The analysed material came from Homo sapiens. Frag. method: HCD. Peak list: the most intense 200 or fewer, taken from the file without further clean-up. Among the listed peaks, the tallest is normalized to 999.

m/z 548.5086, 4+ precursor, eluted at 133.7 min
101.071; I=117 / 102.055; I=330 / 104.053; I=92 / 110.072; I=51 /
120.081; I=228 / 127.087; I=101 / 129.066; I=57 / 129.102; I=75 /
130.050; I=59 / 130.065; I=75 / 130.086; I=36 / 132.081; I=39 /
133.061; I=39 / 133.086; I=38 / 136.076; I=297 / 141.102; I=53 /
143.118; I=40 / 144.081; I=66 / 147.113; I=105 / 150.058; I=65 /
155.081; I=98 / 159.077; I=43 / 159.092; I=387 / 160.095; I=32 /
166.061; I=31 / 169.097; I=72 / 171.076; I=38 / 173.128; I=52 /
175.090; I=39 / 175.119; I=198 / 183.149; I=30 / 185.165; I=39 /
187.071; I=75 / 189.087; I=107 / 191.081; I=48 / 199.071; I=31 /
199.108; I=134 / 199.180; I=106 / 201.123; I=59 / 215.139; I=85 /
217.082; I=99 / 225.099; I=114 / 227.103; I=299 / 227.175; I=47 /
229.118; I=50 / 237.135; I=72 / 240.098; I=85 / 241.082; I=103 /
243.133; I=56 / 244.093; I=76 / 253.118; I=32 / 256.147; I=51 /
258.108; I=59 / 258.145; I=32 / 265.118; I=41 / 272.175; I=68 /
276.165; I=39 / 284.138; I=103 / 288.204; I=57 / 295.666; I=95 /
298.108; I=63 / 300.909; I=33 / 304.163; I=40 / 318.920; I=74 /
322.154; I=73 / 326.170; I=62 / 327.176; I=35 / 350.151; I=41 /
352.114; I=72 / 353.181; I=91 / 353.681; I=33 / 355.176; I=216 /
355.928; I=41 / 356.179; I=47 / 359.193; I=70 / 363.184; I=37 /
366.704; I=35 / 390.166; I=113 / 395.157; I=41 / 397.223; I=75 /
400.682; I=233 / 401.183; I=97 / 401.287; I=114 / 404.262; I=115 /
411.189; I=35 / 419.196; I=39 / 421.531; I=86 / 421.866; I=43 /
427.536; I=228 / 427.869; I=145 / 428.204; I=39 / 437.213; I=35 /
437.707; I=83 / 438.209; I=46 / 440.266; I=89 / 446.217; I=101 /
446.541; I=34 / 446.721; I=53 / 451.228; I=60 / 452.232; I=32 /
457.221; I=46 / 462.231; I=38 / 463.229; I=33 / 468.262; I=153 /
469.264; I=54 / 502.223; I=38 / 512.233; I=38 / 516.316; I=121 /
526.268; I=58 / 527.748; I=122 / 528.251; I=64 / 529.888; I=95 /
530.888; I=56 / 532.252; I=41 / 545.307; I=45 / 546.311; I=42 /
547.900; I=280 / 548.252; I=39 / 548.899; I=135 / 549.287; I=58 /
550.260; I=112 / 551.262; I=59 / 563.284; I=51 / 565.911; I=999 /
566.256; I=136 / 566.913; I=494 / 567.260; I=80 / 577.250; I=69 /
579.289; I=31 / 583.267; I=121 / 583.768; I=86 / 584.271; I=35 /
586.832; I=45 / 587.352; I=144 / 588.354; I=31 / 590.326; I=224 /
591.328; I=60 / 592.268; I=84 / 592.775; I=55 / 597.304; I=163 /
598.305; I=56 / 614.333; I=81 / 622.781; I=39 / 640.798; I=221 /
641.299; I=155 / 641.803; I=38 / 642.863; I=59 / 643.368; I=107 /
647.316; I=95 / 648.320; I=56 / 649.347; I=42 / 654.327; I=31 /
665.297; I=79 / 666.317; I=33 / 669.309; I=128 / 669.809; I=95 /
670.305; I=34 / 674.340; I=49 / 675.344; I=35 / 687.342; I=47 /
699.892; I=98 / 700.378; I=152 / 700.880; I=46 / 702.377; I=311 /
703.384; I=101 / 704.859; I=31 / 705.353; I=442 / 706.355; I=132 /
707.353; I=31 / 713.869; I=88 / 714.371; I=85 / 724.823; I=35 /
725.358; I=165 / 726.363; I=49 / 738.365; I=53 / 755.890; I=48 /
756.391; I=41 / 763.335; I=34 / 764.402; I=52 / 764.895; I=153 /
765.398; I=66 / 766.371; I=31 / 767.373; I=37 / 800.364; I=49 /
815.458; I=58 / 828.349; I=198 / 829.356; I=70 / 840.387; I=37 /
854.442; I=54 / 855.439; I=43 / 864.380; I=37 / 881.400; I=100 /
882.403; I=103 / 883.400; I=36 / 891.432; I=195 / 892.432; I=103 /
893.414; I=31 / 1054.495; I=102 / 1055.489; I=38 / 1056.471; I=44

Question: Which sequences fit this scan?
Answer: {"APWIEQEGPEYWDGETRK": "very strong, 99%"}

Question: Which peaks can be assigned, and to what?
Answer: 101.071 [imm. Q]; 102.055 [imm. E]; 129.102 [y1-H2O]; 130.086 [y1-NH3]; 136.076 [imm. Y]; 141.102 [a2]; 147.113 [y1]; 159.092 [imm. W]; 160.095 [imm. W isotope]; 169.097 [b2]; 295.666 [y5 2+]; 353.181 [y6 2+]; 353.681 [y6 2+ isotope]; 355.176 [b3]; 356.179 [b3 isotope]; 390.166 [PEY internal]; 397.223 [PWI internal]; 404.262 [y3]; 427.536 [y10 3+]; 427.869 [y10 3+ isotope]; 428.204 [y10 3+ 2nd isotope]; 437.213 [y7-H2O 2+]; 437.707 [y7-NH3 2+]; 438.209 [y7-NH3 2+ isotope]; 440.266 [a4]; 446.217 [y7 2+]; 446.541 [y11 3+]; 446.721 [y7 2+ isotope]; 468.262 [b4]; 469.264 [b4 isotope]; 526.268 [PWIE internal]; 527.748 [y8 2+]; 528.251 [y8 2+ isotope]; 579.289 [b5-H2O]; 583.267 [y9-H2O 2+]; 583.768 [y9-H2O 2+ isotope]; 584.271 [y9-H2O 2+ 2nd isotope]; 590.326 [y5]; 591.328 [y5 isotope]; 592.268 [y9 2+]; 592.775 [y9 2+ isotope]; 597.304 [b5]; 598.305 [b5 isotope]; 640.798 [y10 2+]; 641.299 [y10 2+ isotope]; 641.803 [y10 2+ 2nd isotope]; 654.327 [PWIEQ internal]; 669.309 [y11 2+]; 669.809 [y11 2+ isotope]; 670.305 [y11 2+ 2nd isotope]; 687.342 [y6-H2O]; 705.353 [y6]; 706.355 [y6 isotope]; 707.353 [y6 2nd isotope]; 724.823 [y12-H2O 2+]; 725.358 [b6]; 726.363 [b6 isotope]; 891.432 [y7]; 892.432 [y7 isotope]; 893.414 [b8-H2O]; 1054.495 [y8]

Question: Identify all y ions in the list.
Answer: y1, y3, y5, y6, y7, y8, y9, y10 and y11.